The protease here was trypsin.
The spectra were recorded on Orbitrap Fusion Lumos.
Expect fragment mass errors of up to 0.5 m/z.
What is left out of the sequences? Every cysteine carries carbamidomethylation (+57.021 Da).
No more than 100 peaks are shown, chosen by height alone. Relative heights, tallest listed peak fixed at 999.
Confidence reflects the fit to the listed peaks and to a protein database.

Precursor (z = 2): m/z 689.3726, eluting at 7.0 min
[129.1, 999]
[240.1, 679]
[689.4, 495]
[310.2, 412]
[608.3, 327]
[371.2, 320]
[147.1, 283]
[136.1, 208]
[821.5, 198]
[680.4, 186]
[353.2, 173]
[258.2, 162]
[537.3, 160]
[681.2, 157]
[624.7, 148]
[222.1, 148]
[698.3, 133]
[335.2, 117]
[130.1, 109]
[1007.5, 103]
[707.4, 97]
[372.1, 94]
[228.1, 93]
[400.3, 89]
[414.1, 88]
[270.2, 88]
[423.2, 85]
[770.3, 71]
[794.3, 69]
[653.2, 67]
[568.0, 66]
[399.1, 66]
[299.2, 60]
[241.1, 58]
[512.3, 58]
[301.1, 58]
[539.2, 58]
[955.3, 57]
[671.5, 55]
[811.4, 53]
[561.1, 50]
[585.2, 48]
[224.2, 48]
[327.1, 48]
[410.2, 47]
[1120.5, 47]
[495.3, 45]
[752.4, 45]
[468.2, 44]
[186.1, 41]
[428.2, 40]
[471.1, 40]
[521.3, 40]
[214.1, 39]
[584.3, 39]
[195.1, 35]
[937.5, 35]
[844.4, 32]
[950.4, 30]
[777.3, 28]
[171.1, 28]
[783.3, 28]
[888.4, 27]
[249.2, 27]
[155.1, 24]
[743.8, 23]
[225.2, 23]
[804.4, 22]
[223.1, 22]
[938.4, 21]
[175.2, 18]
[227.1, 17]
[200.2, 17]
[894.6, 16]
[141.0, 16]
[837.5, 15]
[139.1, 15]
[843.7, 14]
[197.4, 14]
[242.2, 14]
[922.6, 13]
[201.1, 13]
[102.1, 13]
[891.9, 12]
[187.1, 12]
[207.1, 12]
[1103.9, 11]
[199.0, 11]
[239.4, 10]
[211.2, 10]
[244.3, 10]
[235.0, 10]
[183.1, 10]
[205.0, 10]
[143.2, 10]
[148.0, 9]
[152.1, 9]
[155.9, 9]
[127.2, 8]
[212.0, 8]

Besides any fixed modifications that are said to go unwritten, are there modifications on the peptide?
None.

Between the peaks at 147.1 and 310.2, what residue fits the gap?
Gap of 163.1 observed, consistent with residue mass 163.1 for tyrosine (Y).

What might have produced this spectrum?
{"EKLGENVANIYK": "99%"}

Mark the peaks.
147.1 y_1, 310.2 y_2, 423.2 y_3, 537.3 y_4, 608.3 y_5, 707.4 y_6, 821.5 y_7, 1007.5 y_9, 1120.5 y_10, 258.2 b_2, 371.2 b_3, 428.2 b_4, 770.3 b_7, 955.3 b_9, 129.1 y_1-H2O, 804.4 y_7-NH3, 240.1 b_2-H2O, 353.2 b_3-H2O, 410.2 b_4-H2O, 539.2 b_5-H2O, 653.2 b_6-H2O, 752.4 b_7-H2O, 937.5 b_9-H2O, 400.3 a_4, 680.4 p-H2O 2+, 136.1 imm. Y, 372.1 b_3 13C

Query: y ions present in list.
y1, y2, y3, y4, y5, y6, y7, y9 and y10.

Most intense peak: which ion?
m/z 129.1, ion y_1-H2O, the last residue (K), charge 1+ after loss of water.

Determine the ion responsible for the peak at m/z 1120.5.
m/z 1120.5, ion y_10, the last 10 residues (LGENVANIYK), charge 1+.

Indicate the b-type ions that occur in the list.
b2, b3, b4, b7 and b9.